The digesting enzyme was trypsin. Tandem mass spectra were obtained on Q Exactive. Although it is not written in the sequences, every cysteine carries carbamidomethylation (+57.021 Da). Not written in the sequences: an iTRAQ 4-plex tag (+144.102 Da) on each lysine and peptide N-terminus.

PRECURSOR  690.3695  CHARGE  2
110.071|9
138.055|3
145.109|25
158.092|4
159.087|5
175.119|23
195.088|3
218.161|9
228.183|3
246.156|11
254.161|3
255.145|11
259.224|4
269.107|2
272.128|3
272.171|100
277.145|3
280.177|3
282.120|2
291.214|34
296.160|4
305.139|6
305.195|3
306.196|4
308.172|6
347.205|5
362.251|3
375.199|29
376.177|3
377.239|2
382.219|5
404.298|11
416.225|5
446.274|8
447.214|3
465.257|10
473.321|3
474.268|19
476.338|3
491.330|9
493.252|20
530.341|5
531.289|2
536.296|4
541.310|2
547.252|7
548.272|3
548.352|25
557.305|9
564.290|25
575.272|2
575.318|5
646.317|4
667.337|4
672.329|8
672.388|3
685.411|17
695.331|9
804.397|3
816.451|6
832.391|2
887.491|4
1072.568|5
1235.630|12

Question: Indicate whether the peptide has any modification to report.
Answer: No, none.

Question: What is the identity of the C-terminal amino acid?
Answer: K (lysine).

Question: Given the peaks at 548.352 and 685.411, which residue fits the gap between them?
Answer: They sit 137.059 apart, and that matches histidine (H) (residue mass 137.059).

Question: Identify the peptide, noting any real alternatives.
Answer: YGQAMHGSLK 99%

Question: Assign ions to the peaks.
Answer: y1 +K 291.214; y2 +L 404.298; y3 +S 491.330; y4 +G 548.352; y5 +H 685.411; y6 +M 816.451; y7 +A 887.491; y9 +GQ 1072.568; b1 +Y 308.172; b3 +GQ 493.252; b4 +A 564.290; b5 +M 695.331; b6 +H 832.391; y3-H2O 473.321; y4-H2O 530.341; a1 280.177; a3 465.257; a4 536.296; a5 667.337; a6 804.397; internal-HGS 282.120; immonium H 110.071; cleaved tag 145.109

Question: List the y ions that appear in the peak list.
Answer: y1, y2, y3, y4, y5, y6, y7 and y9.